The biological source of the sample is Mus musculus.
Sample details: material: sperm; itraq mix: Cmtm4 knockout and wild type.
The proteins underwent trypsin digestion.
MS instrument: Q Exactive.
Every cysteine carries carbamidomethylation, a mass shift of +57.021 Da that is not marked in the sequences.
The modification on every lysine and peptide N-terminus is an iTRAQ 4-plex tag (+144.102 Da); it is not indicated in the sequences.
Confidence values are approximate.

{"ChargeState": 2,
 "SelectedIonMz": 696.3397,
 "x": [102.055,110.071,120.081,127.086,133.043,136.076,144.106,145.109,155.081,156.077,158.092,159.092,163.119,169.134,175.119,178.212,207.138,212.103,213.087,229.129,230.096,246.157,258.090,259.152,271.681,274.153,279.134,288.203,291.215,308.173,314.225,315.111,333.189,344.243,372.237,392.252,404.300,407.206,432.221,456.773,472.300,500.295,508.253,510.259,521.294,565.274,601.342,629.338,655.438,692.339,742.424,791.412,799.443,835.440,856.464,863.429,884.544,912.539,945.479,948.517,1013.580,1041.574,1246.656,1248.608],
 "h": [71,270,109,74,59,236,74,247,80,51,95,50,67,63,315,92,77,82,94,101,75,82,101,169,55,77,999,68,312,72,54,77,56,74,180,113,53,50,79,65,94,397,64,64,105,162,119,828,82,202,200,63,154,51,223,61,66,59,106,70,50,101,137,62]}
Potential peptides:
1. NLQEIGGPCPY (confidence 0.99)
Mods: only the fixed ones
Elemental formula: C58[13C]3H94N15[15N]O19S
Precursor mass error: -1.8 ppm
From protein: Alpha-galactosidase A (Gla, P51569)
Location: 355-365
Peptide ends: one end was not made by the enzyme
Peak annotations:
279.134	y2
629.338	b4
500.295	b3
145.109	intact tag
136.076	Imm-Y
856.464	b7
742.424	b5
372.237	b2
259.152	b1
799.443	b6
601.342	a4
258.090	int PC
472.300	a3
212.103	int GGP
155.081	int GP
315.111	int GPC
230.096	int PC-CO
344.243	a2
127.086	int GP-CO
102.055	Imm-E
133.043	Imm-C(cam)